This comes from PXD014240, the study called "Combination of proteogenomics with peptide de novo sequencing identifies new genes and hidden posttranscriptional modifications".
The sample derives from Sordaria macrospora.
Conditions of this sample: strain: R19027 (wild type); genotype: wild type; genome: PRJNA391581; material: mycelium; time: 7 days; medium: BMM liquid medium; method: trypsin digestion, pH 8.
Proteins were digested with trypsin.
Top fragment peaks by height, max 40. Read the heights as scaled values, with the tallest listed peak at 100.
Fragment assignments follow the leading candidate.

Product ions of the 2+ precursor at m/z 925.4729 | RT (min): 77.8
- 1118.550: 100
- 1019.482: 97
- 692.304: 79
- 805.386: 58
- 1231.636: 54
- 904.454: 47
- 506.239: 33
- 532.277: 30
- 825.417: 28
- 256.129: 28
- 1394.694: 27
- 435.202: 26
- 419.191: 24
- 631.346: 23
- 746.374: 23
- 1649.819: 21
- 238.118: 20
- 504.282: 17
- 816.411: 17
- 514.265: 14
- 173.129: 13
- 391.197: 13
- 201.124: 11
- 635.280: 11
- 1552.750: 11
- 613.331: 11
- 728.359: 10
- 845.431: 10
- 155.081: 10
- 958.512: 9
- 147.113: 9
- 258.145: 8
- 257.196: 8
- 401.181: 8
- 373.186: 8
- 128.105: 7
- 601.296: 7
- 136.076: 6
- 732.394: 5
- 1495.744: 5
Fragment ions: 136.076 imm(Y), 147.113 y1, 155.081 internal PG, 173.129 a2, 201.124 b2, 238.118 internal TPG-H2O, 256.129 internal TPG, 258.145 y2-NH3, 419.191 internal PGTY, 435.202 y3, 506.239 y4, 532.277 internal PGTYL, 601.296 b6-H2O, 631.346 internal PGTYLV, 635.280 y5, 692.304 y6, 732.394 b7, 805.386 y7, 816.411 y15-H2O 2+, 825.417 y15 2+, 904.454 y8, 1019.482 y9, 1118.550 y10, 1231.636 y11, 1394.694 y12, 1495.744 y13, 1649.819 y15
What it could be:
1. VTPGTYLVDVLGEAC(+57.02)QK (near certain, 99%)
Calculated monoisotopic mass: 1848.9292 Da
Matched intensity: 84%
Bond coverage: 13 of 16
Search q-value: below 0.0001
Organism: Sordaria macrospora
Precursor neutral mass: 1848.931 Da